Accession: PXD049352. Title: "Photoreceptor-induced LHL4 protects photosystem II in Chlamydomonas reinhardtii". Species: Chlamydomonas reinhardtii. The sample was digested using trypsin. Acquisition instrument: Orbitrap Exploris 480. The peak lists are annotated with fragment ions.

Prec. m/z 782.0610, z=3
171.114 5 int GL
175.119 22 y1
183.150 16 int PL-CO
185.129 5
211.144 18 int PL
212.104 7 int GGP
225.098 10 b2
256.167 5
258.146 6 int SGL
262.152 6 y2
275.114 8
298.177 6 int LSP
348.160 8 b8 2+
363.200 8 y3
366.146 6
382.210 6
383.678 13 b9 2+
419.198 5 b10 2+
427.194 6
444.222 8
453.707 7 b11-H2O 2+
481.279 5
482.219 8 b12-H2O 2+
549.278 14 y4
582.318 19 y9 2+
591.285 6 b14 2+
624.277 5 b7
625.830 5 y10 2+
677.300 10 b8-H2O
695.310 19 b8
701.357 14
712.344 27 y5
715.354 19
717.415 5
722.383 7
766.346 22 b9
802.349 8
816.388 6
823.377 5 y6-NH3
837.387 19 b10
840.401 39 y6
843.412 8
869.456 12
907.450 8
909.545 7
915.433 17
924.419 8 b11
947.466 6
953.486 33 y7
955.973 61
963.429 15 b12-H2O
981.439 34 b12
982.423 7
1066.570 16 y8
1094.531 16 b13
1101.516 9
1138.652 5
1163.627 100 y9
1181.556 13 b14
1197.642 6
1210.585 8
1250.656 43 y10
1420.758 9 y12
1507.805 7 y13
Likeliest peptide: SHGGPTSAAASGLSPLIQYWTSR
ID confidence: 0.99
PTMs: none
Explained intensity: 71%
Bonds covered: 17 of 22
Taxon: Chlamydomonas reinhardtii
Neutral mass: 2343.161 Da
Stretches of unproven order: S1-H2, G3-S7